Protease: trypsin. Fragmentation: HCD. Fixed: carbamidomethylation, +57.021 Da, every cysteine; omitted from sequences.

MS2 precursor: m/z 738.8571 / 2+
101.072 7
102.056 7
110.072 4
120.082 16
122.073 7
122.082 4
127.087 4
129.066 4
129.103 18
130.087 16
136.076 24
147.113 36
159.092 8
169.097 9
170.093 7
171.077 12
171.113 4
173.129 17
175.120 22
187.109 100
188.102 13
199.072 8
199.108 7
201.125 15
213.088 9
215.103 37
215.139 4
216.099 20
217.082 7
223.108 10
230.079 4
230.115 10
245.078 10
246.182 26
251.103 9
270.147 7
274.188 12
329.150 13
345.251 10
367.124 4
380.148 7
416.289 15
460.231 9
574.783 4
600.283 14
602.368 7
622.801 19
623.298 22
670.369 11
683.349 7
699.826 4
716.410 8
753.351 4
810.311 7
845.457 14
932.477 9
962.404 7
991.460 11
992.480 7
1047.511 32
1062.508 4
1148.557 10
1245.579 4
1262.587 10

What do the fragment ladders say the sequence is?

Charge 2+ and m/z 738.8571 put the neutral mass of the precursor at 1475.700 Da.

The y ions, taken from the C-terminus, build up from water plus a proton (19.018):
y1 147.113: +128.095 = K
y2 246.182: +99.069 = V
y3 345.251: +99.069 = V
y4 416.289: +71.038 = A
y5 602.368: +186.079 = W
y6 716.410: +114.042 = N
y7 845.457: +129.047 = E
y8 932.477: +87.020 = S
y9 1047.511: +115.034 = perhaps D
y10 1148.557: +101.046 = T
y11 1262.587: +114.030 = N
Subtract the last y ion from the whole peptide (MH+): 214.12 = a gap, perhaps L/I + T

b-ion ladder, read starting at the N-terminus, from a single proton (1.007):
b2 215.103: +214.096 = a gap, perhaps D + V
b3 329.150: +114.047 = N

Together the steps give (214.096 Da)NT(115.034 Da)SENWAVVK, with each open stretch written as its mass.

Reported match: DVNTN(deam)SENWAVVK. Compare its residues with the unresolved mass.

DV weighs 214.095, for the gap of 214.096.
N(deam) weighs 115.027, for the gap of 115.034.
Total: 1475.689 Da calculated, 1475.700 Da from the precursor.

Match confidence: 0.99
Peak identities: 187.109: a2, 215.103: b2, 147.113: y1, 1047.511: y9, 246.182: y2, 623.298: y11-NH3(2+), 216.099: internal-NT, 622.801: y11-H2O(2+), 129.103: y1-H2O, 130.087: y1-NH3, 416.289: y4, 845.457: y7, 329.150: b3, 345.251: y3, 1262.587: y11, 1148.557: y10, 932.477: y8, 159.092: W immonium, 199.072: internal-TN(deam)-H2O, 716.410: y6, 217.082: internal-TN(deam), 102.056: E immonium, 602.368: y5, 1245.579: y11-NH3, 171.113: internal-AV, 574.783: y10(2+)